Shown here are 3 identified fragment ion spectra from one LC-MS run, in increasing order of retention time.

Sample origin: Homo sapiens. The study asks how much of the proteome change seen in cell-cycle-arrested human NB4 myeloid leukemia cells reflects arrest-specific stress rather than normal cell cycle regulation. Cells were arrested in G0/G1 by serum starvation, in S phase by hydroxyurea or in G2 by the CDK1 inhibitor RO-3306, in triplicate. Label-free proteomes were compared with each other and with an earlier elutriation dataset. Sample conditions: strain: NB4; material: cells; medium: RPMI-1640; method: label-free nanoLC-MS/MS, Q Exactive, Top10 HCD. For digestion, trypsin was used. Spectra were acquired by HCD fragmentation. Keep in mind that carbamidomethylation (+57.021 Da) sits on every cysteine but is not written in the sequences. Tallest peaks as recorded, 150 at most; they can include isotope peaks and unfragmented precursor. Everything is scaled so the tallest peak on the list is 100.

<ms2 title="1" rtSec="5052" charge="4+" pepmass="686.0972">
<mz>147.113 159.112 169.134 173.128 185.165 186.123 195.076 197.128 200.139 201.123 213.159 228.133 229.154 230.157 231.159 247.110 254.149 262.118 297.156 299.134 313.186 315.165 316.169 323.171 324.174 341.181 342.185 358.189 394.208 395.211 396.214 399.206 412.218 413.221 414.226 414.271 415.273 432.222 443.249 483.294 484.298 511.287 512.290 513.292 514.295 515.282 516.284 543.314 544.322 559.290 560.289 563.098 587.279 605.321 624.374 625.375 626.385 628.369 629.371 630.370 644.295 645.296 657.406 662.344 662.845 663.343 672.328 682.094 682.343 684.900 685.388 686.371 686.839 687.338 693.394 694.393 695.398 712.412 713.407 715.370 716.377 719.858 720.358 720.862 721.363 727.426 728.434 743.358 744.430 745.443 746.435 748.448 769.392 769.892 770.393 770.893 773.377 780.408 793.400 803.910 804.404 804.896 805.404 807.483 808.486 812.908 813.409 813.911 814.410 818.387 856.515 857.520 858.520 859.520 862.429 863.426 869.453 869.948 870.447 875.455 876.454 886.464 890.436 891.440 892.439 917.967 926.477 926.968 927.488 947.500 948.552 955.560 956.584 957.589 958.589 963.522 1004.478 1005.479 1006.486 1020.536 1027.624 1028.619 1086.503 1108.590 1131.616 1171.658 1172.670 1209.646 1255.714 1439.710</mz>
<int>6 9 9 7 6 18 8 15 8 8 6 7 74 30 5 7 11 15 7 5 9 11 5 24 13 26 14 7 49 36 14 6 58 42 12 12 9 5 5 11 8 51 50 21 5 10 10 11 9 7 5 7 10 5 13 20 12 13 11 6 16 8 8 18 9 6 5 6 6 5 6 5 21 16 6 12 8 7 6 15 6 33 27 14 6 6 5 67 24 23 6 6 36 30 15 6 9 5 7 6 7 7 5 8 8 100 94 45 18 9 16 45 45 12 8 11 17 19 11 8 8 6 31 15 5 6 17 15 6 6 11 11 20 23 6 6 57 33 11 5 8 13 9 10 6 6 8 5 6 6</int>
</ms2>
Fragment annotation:
| m/z | ion |
|---|---|
| 147.113 | y1+ |
| 748.448 | y6+ |
| 948.552 | y8+ |
| 1108.590 | y9+ |
| 1209.646 | y10+ |
| 605.321 | y10++ |
| 662.344 | y11++ |
| 719.858 | y12++ |
| 769.392 | y13++ |
| 812.908 | y14++ |
| 869.453 | y15++ |
| 926.477 | y16++ |
| 587.279 | b5+ |
| 644.295 | b6+ |
| 743.358 | b7+ |
| 890.436 | b8+ |
| 1004.478 | b9+ |
| 559.290 | b10++ |
| 803.910 | y14-H2O++ |
| 804.404 | y14-NH3++ |
| 917.967 | y16-NH3++ |
| 159.112 | a2+ |
| 715.370 | a7+ |
| 297.156 | int NIS-H2O |
| 315.165 | int NIS |
| 316.169 | int NIS M+1 |
| 645.296 | b6+ M+1 |
| 662.845 | y11++ M+1 |
| 663.343 | y11++ M+2 |
| 716.377 | a7+ M+1 |
| 720.358 | y12++ M+1 |
| 720.862 | y12++ M+2 |
| 721.363 | y12++ M+3 |
| 769.892 | y13++ M+1 |
| 770.393 | y13++ M+2 |
| 770.893 | y13++ M+3 |
| 813.409 | y14++ M+1 |
| 813.911 | y14++ M+2 |
| 814.410 | y14++ M+3 |
| 869.948 | y15++ M+1 |
| 870.447 | y15++ M+2 |
| 891.440 | b8+ M+1 |
| 892.439 | b8+ M+2 |
| 1005.479 | b9+ M+1 |
| 1006.486 | b9+ M+2 |
Best match: SVREDGVFNISVDNTCSLFRGLQK
Chance of being right: 99%
Theoretical neutral mass: 2740.3603 Da
Precursor mass error: -0.2 ppm
Bond coverage: 14 of 23
From protein: GMP synthase [glutamine-hydrolyzing] (GMPS, P49915)
Order not fixed by the main ion series: S1-D5, S17-L18, F19-Q23

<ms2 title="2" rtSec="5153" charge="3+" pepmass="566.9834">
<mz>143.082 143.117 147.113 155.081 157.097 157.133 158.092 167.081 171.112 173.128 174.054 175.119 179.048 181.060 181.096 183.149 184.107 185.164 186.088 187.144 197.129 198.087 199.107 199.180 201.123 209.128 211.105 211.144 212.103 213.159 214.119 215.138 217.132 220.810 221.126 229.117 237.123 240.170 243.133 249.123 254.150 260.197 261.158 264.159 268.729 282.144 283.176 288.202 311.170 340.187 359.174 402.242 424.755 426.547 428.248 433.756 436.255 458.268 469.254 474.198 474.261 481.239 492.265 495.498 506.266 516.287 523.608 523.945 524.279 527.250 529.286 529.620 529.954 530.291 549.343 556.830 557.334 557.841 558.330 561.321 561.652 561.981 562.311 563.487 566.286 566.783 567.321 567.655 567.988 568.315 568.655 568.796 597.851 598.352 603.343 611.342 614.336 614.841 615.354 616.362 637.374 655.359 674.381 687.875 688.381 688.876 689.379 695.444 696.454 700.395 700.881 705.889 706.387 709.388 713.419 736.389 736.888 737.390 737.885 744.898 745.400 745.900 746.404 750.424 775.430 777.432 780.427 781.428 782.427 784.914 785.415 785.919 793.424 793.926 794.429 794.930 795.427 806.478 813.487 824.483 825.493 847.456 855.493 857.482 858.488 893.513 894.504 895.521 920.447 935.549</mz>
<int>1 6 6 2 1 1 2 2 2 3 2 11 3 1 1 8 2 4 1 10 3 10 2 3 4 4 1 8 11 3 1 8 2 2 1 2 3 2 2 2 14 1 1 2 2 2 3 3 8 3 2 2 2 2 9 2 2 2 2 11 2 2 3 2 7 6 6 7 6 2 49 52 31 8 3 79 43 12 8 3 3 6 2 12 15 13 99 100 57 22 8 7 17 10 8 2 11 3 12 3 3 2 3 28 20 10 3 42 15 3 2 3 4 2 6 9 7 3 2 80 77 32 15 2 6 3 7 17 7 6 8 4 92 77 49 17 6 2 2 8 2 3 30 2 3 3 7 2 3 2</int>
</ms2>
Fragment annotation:
| m/z | ion |
|---|---|
| 175.119 | y1+ |
| 288.202 | y2+ |
| 402.242 | y3+ |
| 516.287 | y4+ |
| 615.354 | y5+ |
| 857.482 | y7+ |
| 556.830 | y9++ |
| 614.336 | y10++ |
| 687.875 | y11++ |
| 744.898 | y12++ |
| 793.424 | y13++ |
| 529.286 | y13+++ |
| 211.144 | b2+ |
| 158.092 | y1-NH3+ |
| 736.389 | y12-NH3++ |
| 784.914 | y13-NH3++ |
| 183.149 | a2+ |
| 474.198 | int PNFD |
| 529.620 | y13+++ M+1 |
| 529.954 | y13+++ M+2 |
| 530.291 | y13+++ M+3 |
| 557.334 | y9++ M+1 |
| 557.841 | y9++ M+2 |
| 614.841 | y10++ M+1 |
| 616.362 | y5+ M+1 |
| 688.381 | y11++ M+1 |
| 688.876 | y11++ M+2 |
| 689.379 | y11++ M+3 |
| 736.888 | y12-NH3++ M+1 |
| 737.390 | y12-NH3++ M+2 |
| 745.400 | y12++ M+1 |
| 745.900 | y12++ M+2 |
| 746.404 | y12++ M+3 |
| 785.415 | y13-NH3++ M+1 |
| 785.919 | y13-NH3++ M+2 |
| 793.926 | y13++ M+1 |
| 794.429 | y13++ M+2 |
| 794.930 | y13++ M+3 |
Best match: IPNFDVREIVNNIR
Chance of being right: 99%
Theoretical neutral mass: 1697.9213 Da
Precursor mass error: +4.2 ppm
Bond coverage: 11 of 13
From protein: DNA topoisomerase 2-alpha (TOP2A, P11388)
Order not fixed by the main ion series: V6-R7, E8-I9

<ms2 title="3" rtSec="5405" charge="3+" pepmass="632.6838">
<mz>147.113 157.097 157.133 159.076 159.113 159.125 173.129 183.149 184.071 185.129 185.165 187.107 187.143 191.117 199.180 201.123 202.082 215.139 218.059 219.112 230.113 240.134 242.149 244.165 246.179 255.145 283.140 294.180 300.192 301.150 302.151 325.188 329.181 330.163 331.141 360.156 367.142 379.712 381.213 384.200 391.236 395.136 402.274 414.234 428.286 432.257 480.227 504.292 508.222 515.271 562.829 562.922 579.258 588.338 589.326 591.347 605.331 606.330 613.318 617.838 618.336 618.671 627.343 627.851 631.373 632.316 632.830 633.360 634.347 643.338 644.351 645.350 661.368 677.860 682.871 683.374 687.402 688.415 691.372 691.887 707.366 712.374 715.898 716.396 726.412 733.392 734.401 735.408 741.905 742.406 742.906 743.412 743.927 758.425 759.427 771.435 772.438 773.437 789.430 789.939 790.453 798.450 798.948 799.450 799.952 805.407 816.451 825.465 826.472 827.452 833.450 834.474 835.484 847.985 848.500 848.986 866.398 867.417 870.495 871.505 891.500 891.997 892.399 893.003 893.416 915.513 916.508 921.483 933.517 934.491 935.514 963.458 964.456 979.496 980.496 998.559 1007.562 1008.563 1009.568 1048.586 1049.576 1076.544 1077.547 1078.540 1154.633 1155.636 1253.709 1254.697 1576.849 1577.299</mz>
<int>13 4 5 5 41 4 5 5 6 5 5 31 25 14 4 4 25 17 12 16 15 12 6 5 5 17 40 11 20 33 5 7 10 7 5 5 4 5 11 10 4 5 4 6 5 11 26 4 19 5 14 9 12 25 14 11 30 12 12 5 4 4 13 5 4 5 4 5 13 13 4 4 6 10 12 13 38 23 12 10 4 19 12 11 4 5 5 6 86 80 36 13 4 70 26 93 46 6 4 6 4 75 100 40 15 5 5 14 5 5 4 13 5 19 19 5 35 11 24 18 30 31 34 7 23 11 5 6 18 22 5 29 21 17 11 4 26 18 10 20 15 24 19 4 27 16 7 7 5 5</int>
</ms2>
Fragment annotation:
| m/z | ion |
|---|---|
| 147.113 | y1+ |
| 432.257 | y3+ |
| 771.435 | y6+ |
| 870.495 | y7+ |
| 1007.562 | y8+ |
| 504.292 | y8++ |
| 1154.633 | y9+ |
| 1253.709 | y10+ |
| 627.343 | y10++ |
| 691.372 | y11++ |
| 741.905 | y12++ |
| 798.450 | y13++ |
| 847.985 | y14++ |
| 891.500 | y15++ |
| 202.082 | b2+ |
| 301.150 | b3+ |
| 414.234 | b4+ |
| 643.338 | b6+ |
| 329.181 | y5-NH3++ |
| 682.871 | y11-NH3++ |
| 733.392 | y12-NH3++ |
| 789.430 | y13-H2O++ |
| 789.939 | y13-NH3++ |
| 184.071 | b2-H2O+ |
| 283.140 | b3-H2O+ |
| 300.192 | int SVI |
| 384.200 | int VFH |
| 302.151 | b3+ M+1 |
| 683.374 | y11-NH3++ M+1 |
| 742.406 | y12++ M+1 |
| 742.906 | y12++ M+2 |
| 743.412 | y12++ M+3 |
| 772.438 | y6+ M+1 |
| 773.437 | y6+ M+2 |
| 798.948 | y13++ M+1 |
| 799.450 | y13++ M+2 |
| 799.952 | y13++ M+3 |
| 871.505 | y7+ M+1 |
| 891.997 | y15++ M+1 |
| 1008.563 | y8+ M+1 |
| 1009.568 | y8+ M+2 |
| 1155.636 | y9+ M+1 |
Best match: (+43.01)-ASVITQVFHVPLEERK
Chance of being right: 99%
Theoretical neutral mass: 1895.0265 Da
Precursor mass error: +1.6 ppm
Bond coverage: 12 of 15
From protein: Vigilin (HDLBP, Q00341)
Order not fixed by the main ion series: P11-E13, E14-R15